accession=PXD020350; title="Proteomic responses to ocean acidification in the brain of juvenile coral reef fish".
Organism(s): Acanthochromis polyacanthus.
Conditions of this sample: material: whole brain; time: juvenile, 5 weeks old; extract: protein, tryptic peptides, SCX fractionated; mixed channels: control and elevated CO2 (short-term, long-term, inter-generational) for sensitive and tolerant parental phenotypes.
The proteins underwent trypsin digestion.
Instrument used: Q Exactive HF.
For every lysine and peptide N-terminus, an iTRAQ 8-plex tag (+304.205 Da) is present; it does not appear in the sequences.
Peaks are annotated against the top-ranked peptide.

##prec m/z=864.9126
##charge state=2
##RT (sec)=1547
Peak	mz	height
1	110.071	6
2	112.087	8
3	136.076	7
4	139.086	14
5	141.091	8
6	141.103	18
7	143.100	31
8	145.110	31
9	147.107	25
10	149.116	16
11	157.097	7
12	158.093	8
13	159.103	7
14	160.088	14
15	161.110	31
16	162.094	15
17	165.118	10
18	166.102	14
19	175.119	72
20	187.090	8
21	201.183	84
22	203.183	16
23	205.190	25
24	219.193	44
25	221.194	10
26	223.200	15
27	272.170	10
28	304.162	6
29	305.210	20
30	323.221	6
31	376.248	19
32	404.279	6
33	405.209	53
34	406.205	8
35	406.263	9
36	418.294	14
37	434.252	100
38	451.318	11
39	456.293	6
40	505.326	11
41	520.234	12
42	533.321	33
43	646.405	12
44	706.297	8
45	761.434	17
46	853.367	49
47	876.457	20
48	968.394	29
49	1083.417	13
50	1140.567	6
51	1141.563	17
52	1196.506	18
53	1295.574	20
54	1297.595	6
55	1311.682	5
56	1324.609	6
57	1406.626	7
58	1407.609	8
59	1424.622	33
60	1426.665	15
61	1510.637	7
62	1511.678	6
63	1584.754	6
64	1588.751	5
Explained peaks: 112.087 = imm R-NH3 | 158.093 = y1-NH3 | 175.119 = y1 | 304.162 = y2 | 305.210 = tag ion | 405.209 = y3 | 406.263 = a1 | 434.252 = b1 | 505.326 = a2 | 520.234 = y4 | 533.321 = b2 | 646.405 = b3 | 706.297 = y6 | 761.434 = b4 | 853.367 = y7 | 876.457 = b5 | 968.394 = y8 | 1083.417 = y9 | 1196.506 = y10 | 1295.574 = y11 | 1324.609 = b9
Best match: EVLDDFGEDTER
How sure: secure
Elemental formula: C66[13C]7H113N18[15N]O29
Theoretical neutral mass: 1727.8157 Da
Matched intensity: 44%
Bonds covered: 10 of 11
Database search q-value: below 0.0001
Measured neutral mass: 1727.811 Da
Residues whose order the peaks leave open: G7-E8